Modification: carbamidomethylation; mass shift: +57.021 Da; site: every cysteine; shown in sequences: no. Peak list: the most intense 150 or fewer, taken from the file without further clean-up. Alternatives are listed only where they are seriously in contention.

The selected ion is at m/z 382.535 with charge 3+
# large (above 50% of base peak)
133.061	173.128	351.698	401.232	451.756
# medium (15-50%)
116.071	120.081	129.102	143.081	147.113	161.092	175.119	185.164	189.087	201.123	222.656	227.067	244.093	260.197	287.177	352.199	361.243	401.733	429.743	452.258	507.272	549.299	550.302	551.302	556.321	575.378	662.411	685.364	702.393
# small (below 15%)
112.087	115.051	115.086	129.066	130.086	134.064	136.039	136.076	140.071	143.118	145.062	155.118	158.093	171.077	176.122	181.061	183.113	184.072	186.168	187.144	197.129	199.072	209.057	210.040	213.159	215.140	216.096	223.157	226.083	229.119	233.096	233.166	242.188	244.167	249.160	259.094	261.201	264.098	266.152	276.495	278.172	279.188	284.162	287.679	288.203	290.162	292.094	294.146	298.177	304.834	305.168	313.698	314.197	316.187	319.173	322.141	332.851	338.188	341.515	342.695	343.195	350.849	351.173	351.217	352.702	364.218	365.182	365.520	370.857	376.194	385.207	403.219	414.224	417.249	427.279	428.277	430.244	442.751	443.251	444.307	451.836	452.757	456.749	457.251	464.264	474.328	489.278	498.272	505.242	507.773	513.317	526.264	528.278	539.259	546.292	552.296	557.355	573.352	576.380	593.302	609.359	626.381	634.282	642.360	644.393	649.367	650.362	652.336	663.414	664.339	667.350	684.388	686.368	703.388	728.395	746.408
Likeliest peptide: DQTVEELRR [99%]
Modifications: none
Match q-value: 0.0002
Protein match: Apolipoprotein A-IV (APOA4, P06727)
Precursor neutral mass: 1144.583 Da
Termini: one end was not made by the enzyme
Order not fixed by the main ion series: D1-Q2, L7-R8
Fragment assignments:
- y(1)+, 175.119
- y(3)+, 444.307
- y(3)++, 222.656
- y(4)+, 573.352
- y(4)++, 287.177
- y(5)+, 702.393
- y(5)++, 351.698
- y(6)++, 401.232
- y(7)++, 451.756
- b(2)+, 244.093
- y(1)-NH3+, 158.093
- y(2)-NH3+, 314.197
- y(3)-NH3+, 427.279
- y(4)-NH3+, 556.321
- y(4)-H2O++, 278.172
- y(5)-NH3+, 685.364
- y(5)-H2O++, 342.695
- y(7)-H2O++, 442.751
- y(8)-NH3++, 507.272
- b(2)-H2O+, 226.083
- b(2)-NH3+, 227.067
- a(2)+, 216.096
- internal-EELR, 528.278
- immonium R-NH3, 112.087
- y(1)+ isotope, 176.122
- y(3)++ isotope, 223.157
- y(4)++ isotope, 287.679
- y(5)-H2O++ isotope, 343.195
- y(5)++ isotope, 352.199
- y(5)++ 2nd isotope, 352.702
- y(6)++ isotope, 401.733
- y(7)-H2O++ isotope, 443.251
- y(7)++ isotope, 452.258
- y(7)++ 2nd isotope, 452.757
- y(8)-NH3++ isotope, 507.773
- y(5)-NH3+ isotope, 686.368

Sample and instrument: The biological material was derived from Homo sapiens. Conditions of this sample: material: urine; method: Orbitrap Exploris 480, FAIMS 3 compensation voltages, 180 min gradient. Digestion was done with trypsin. The spectra were recorded with HCD fragmentation.